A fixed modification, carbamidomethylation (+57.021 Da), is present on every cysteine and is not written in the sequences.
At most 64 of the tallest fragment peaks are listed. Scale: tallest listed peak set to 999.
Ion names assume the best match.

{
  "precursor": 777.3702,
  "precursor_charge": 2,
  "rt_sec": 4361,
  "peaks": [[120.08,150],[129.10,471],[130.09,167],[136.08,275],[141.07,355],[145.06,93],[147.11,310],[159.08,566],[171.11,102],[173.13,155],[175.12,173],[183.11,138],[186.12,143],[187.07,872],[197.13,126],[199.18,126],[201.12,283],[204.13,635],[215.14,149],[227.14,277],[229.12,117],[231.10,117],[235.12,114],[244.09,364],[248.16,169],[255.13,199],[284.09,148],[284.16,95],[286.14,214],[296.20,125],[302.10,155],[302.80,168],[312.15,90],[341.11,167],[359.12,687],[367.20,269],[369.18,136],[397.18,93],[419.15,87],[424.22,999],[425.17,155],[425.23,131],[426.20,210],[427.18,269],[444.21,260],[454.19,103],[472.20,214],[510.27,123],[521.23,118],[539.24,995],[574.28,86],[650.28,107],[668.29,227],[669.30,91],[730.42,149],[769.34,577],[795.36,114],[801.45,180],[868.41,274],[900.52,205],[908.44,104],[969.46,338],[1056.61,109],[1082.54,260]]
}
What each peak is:
129.10,y1-H2O
130.09,y1-NH3
136.08,imm(Y)
147.11,y1
159.08,a2
173.13,internal-TV-CO
183.11,internal-TV-H2O
186.12,y2-H2O
187.07,b2
197.13,internal-LT-H2O
201.12,internal-TV
204.13,y2
215.14,internal-LT
229.12,internal-DI
231.10,internal-TE
244.09,b3
284.09,internal-EGD-H2O
286.14,internal-GDI
302.10,internal-EGD
341.11,b4-H2O
359.12,b4
367.20,y3
424.22,y4
444.21,a5
454.19,b5-H2O
472.20,b5
539.24,y5
650.28,y6-H2O
668.29,y6
769.34,y7
868.41,y8
969.46,y9
1082.54,y10
Likeliest peptide: GEGDILTVTEN[Deamidated]GYGK
How sure: 0.99
PTMs: deamidation on N11
Formula: C66H104N16O27
Theoretical neutral mass: 1552.7257 Da
Error: +0.1 ppm
Backbone bonds with an ion: 13 of 14
From protein: DNA gyrase subunit A (gyrA, B4EZ29)
Residues: 741-755
Species: Proteus mirabilis
Order not fixed by the main ion series: G1-E2

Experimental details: Organisms in this study: Candida albicans and Proteus mirabilis HI4320. Conditions of this sample: strain: HI4320; medium: KBM cell culture medium; treatment: none (unconditioned medium); time: 5 h. The sample was digested using trypsin. Analysis was carried out on Q Exactive HF.